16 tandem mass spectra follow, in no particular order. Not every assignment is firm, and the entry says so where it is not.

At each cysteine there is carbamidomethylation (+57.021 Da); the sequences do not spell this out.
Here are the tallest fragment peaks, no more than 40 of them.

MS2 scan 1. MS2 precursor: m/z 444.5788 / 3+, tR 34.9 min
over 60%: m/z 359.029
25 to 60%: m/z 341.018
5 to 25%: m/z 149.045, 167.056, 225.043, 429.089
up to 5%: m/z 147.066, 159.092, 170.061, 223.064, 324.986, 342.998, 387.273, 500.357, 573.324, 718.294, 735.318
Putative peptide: WYRDNPLVIR
How sure: fairly confident
Next best: none
Molecular formula: C62H94N18O15; Measured neutral mass: 1330.715 Da; Order not shown by the fragments: Y2-N5, V8-R10
Labelled peaks: [(387.273, "y3+"), (573.324, "y9++"), (735.318, "b5+"), (718.294, "b5-NH3+"), (159.092, "W immonium"), (500.357, "y4+")]

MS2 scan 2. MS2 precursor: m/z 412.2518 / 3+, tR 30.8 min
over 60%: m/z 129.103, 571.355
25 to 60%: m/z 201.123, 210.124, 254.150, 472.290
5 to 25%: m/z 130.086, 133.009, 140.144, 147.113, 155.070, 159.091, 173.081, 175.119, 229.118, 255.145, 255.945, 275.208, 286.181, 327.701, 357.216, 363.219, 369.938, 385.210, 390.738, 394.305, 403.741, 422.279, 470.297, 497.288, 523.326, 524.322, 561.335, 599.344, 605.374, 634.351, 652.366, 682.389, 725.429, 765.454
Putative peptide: LKDILETFKK
How sure: confident
Next best: none
Molecular formula: C58H99N13O16; Measured neutral mass: 1233.734 Da; Order not shown by the fragments: none
Labelled peaks: [(129.103, "y1-H2O+"), (523.326, "y4+"), (652.366, "y5+"), (765.454, "y6+"), (561.335, "y9++"), (470.297, "b4+"), (357.216, "b3+"), (634.351, "y5-H2O+"), (275.208, "y2+"), (497.288, "y8++"), (147.113, "y1+"), (130.086, "y1-NH3+"), (422.279, "y3+")]

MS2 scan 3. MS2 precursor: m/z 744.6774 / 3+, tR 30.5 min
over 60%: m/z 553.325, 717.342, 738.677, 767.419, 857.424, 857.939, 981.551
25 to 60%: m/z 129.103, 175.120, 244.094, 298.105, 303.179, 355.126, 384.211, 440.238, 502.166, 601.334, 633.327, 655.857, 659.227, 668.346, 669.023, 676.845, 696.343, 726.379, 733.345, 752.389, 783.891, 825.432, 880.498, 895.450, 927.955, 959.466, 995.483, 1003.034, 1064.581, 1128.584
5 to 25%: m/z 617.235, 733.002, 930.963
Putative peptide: QDAGM(ox)FDVSHM(ox)TIVDLHGAR
How sure: confident
Next best: none
Molecular formula: C93H146N28O32S2; Measured neutral mass: 2231.010 Da; Order not shown by the fragments: Q1-D2, A3-M5, G18-A19
Labelled peaks: [(738.677, "parent-H2O+++"), (553.325, "y5+"), (767.419, "y7+"), (857.424, "y15++"), (981.551, "y9+"), (355.126, "b4-NH3+"), (668.346, "y6+"), (783.891, "y14++"), (502.166, "b5-NH3+"), (244.094, "b2+"), (726.379, "y13++"), (825.432, "y15-CH4SO++"), (633.327, "y11++"), (175.120, "y1+"), (880.498, "y8+"), (1128.584, "y10+"), (384.211, "y7++"), (298.105, "b3-NH3+"), (440.238, "y4+"), (676.845, "y12++"), (303.179, "y3+"), (617.235, "b11-H2O++")]

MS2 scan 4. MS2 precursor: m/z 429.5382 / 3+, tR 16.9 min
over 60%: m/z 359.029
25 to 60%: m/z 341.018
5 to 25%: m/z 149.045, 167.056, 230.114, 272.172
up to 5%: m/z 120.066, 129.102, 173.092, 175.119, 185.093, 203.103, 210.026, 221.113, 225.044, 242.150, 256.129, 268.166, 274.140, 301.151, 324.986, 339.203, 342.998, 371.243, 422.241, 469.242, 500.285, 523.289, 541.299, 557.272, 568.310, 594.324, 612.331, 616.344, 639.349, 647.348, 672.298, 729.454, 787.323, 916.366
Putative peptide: GRLDDDDEVPR
How sure: fairly confident
Next best: none
Molecular formula: C51H83N17O22; Measured neutral mass: 1285.593 Da; Order not shown by the fragments: G1-D5
Labelled peaks: [(272.172, "y2+"), (371.243, "y3+"), (175.119, "y1+"), (787.323, "b7+"), (672.298, "b6+"), (557.272, "b5+"), (916.366, "b8+"), (500.285, "y4+")]

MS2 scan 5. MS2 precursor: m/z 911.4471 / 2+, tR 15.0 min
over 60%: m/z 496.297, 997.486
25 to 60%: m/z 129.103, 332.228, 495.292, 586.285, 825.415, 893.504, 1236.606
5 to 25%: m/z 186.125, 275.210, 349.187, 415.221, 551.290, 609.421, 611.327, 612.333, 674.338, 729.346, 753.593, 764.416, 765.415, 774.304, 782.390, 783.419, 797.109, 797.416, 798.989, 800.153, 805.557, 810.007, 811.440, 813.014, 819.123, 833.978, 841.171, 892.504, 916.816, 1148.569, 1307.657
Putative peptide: KQEEAPAAPPEPTAEEK
How sure: fairly confident
Next best: none
Molecular formula: C78H124N20O30; Measured neutral mass: 1820.880 Da; Order not shown by the fragments: K1-E4, P6-A8, P9-E11, P12-K17
Labelled peaks: [(997.486, "y9+"), (825.415, "b8+"), (1236.606, "y12+"), (129.103, "y1-H2O+"), (586.285, "b5+"), (797.416, "a8+"), (674.338, "y6+"), (1148.569, "b11+"), (1307.657, "y13+")]

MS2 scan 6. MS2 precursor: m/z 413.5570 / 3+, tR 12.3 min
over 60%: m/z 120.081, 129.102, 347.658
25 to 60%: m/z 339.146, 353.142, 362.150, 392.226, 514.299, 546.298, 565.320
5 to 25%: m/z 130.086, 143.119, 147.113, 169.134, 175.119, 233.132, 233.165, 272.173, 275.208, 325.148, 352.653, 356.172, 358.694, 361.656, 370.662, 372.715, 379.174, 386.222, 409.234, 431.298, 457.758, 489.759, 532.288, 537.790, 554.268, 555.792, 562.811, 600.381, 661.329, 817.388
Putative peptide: FLRDEM(ox)GVKK
How sure: confident
Next best: none
Molecular formula: C54H91N15O16S; Measured neutral mass: 1237.649 Da; Order not shown by the fragments: R3-D4, G7-V8
Labelled peaks: [(120.081, "F immonium"), (129.102, "y1-H2O+"), (546.298, "y9++"), (392.226, "parent-CH4SO+++"), (514.299, "y9-CH4SO++"), (489.759, "y8++"), (147.113, "y1+"), (431.298, "y4+"), (661.329, "b5+"), (233.165, "a2+"), (130.086, "y1-NH3+"), (532.288, "b4+"), (275.208, "y2+"), (457.758, "y8-CH4SO++"), (537.790, "y9-NH3++")]

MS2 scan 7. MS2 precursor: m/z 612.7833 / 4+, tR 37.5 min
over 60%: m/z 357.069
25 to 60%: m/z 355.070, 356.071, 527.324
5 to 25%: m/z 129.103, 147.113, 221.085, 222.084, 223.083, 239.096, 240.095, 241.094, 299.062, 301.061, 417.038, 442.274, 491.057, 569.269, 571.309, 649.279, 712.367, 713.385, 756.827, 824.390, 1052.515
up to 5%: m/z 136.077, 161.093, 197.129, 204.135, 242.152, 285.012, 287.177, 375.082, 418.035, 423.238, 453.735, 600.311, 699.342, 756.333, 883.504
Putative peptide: STVGHDLNLDVCGACHPFYTGK
How sure: fairly confident
Next best: none
Molecular formula: C105H158N30O34S2; Measured neutral mass: 2447.104 Da; Order not shown by the fragments: S1-N8, G13-H16, P17-T20
Labelled peaks: [(649.279, "y11++"), (712.367, "y6+"), (824.390, "b8+"), (569.269, "y10++"), (1052.515, "b10+"), (129.103, "y1-H2O+"), (147.113, "y1+"), (161.093, "a2+"), (756.333, "y13++"), (204.135, "y2+"), (287.177, "y3-H2O+"), (136.077, "Y immonium")]

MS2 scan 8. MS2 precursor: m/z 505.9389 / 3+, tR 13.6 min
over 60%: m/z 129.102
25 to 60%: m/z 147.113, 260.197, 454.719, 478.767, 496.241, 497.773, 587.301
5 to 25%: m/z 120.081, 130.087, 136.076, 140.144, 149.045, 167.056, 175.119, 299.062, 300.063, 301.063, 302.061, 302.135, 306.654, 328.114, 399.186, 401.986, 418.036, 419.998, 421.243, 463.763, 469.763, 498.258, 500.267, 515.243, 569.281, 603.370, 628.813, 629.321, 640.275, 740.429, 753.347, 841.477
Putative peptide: KGNEGTITKPDDLK
How sure: tentative
Next best: none
Measured neutral mass: 1514.795 Da
Labelled peaks: [(129.102, "y1-H2O+"), (147.113, "y1+"), (260.197, "y2+"), (587.301, "y5+"), (130.087, "y1-NH3+"), (328.114, "int. PDD"), (628.813, "b12++"), (500.267, "parent-NH3+++")]

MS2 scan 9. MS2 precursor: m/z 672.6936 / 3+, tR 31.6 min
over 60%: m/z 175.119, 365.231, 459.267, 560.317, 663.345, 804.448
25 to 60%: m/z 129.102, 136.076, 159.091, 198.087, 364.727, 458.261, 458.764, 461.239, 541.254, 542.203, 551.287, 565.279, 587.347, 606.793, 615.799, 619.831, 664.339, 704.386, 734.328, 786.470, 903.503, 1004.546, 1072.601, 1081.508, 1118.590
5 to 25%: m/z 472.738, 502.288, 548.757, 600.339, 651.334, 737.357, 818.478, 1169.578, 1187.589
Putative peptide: TAWHTHPLGQTLIVTQGR
How sure: fairly confident
Next best: none
Molecular formula: C90H142N28O25; Measured neutral mass: 2015.059 Da; Order not shown by the fragments: T1-H6, P7-L8, G9-Q10, T15-G17
Labelled peaks: [(560.317, "y5+"), (175.119, "y1+"), (663.345, "b12-H2O++"), (606.793, "b11-H2O++"), (615.799, "b11++"), (565.279, "b10++"), (461.239, "y4+"), (786.470, "y7+"), (159.091, "W immonium"), (1072.601, "y10+"), (734.328, "b6+"), (472.738, "b8++")]

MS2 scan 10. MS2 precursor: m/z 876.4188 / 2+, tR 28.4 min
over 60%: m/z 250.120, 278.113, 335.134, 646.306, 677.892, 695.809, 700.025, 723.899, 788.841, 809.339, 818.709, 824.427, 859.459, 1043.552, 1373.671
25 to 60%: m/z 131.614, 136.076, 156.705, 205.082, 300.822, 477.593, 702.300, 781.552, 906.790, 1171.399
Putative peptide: NYTSGGEGGALVINDER
How sure: leaning
Next best: none
Measured neutral mass: 1750.823 Da
Labelled peaks: [(646.306, "y5+"), (250.120, "a2+"), (1373.671, "y14+"), (278.113, "b2+"), (1043.552, "y10+"), (136.076, "Y immonium")]

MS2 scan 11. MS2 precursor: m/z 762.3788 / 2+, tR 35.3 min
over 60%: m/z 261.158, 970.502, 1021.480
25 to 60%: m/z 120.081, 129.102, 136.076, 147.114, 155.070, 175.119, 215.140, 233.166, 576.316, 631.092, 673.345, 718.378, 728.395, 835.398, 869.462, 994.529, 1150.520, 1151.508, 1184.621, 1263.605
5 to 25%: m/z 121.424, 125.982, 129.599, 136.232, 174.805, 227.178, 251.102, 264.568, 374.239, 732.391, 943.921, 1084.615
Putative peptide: IFLEGECVVTNSR
How sure: fairly confident
Next best: none
Molecular formula: C65H106N18O22S; Measured neutral mass: 1522.743 Da; Order not shown by the fragments: I1-F2, G5-E6, C7-V8, V9-S12
Labelled peaks: [(261.158, "b2+"), (1021.480, "y9+"), (120.081, "F immonium"), (175.119, "y1+"), (233.166, "a2+"), (1150.520, "y10+"), (576.316, "y5+"), (1263.605, "y11+"), (835.398, "y7+"), (374.239, "b3+")]

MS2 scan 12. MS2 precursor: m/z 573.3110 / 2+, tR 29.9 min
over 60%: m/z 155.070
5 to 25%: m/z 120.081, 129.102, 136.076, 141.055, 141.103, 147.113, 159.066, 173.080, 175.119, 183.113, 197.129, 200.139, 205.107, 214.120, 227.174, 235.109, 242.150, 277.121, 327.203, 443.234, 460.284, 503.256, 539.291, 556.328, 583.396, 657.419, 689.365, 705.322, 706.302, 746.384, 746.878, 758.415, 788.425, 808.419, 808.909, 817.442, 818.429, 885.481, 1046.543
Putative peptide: VGTADELATLR
How sure: leaning
Next best: none
Measured neutral mass: 1144.607 Da
Labelled peaks: [(129.102, "a2+"), (175.119, "y1+"), (817.442, "y7+"), (460.284, "y4+"), (1046.543, "y10+")]

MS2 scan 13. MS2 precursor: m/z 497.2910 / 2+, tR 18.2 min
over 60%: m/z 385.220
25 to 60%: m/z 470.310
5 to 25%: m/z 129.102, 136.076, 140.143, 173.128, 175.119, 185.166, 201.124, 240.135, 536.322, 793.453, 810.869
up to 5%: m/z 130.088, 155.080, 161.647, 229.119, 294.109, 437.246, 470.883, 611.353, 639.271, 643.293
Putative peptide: SIEKVVYR
How sure: leaning
Next best: none
Measured neutral mass: 992.567 Da
Labelled peaks: [(173.128, "a2+"), (136.076, "Y immonium"), (793.453, "y6+"), (201.124, "b2+"), (536.322, "y4+"), (175.119, "y1+"), (437.246, "y3+")]

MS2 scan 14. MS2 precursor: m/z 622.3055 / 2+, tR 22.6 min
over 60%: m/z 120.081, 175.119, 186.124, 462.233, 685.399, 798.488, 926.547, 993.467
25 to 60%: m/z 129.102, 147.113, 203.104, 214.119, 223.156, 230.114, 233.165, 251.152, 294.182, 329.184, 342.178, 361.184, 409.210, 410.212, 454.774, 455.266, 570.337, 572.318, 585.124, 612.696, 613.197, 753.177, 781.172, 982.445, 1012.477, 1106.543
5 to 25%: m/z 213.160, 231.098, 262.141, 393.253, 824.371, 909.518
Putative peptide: HLSGDVDTFPR
How sure: tentative
Next best: none
Measured neutral mass: 1242.596 Da
Labelled peaks: [(993.467, "y9+"), (120.081, "F immonium"), (175.119, "y1+"), (251.152, "b2+"), (223.156, "a2+"), (1106.543, "y10+")]

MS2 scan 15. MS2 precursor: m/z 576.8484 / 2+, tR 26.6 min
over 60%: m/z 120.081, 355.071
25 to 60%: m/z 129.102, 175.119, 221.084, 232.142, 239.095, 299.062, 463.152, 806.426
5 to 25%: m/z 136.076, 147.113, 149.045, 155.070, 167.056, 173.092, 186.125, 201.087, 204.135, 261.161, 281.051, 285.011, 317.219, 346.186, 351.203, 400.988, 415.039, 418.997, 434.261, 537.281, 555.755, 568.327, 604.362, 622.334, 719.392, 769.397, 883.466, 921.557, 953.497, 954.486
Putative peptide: no confident match
Measured neutral mass: 1151.682 Da

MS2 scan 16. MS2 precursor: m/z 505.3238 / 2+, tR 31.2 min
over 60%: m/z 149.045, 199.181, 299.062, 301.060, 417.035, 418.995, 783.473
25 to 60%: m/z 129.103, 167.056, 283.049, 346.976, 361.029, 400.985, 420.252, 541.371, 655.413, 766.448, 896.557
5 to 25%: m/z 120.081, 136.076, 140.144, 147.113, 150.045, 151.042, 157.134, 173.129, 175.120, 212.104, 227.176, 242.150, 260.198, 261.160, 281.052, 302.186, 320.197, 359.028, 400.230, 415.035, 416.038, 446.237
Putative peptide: ILQNPALLK
How sure: confident
Next best: none
Molecular formula: C47H84N12O12; Measured neutral mass: 1008.633 Da; Order not shown by the fragments: P5-L7
Labelled peaks: [(199.181, "a2+"), (783.473, "y7+"), (541.371, "y5+"), (129.103, "y1-H2O+"), (766.448, "y7-NH3+"), (655.413, "y6+"), (896.557, "y8+"), (147.113, "y1+"), (227.176, "b2+"), (260.198, "y2+")]

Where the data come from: Proteins were subjected to digestion with trypsin. Spectra were recorded on LTQ Orbitrap Elite using HCD fragmentation.